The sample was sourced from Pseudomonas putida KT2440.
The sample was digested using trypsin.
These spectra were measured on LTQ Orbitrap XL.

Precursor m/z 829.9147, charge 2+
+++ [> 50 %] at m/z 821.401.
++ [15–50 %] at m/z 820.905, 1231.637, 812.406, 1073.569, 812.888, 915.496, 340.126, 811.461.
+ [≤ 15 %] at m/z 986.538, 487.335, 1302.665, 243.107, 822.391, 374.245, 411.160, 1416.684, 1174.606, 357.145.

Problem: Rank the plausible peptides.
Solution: QNNAGTSAGQQDIARK - 99%

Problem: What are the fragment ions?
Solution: 821.401 [prec-NH3++] | 820.905 [prec-H2O++] | 1231.637 [y(12)] | 1073.569 [y(10)] | 915.496 [y(8)] | 340.126 [b(3)-NH3] | 986.538 [y(9)] | 487.335 [y(4)] | 1302.665 [y(13)] | 243.107 [b(2)] | 374.245 [y(3)] | 411.160 [b(4)-NH3] | 1416.684 [y(14)] | 1174.606 [y(11)] | 357.145 [b(3)]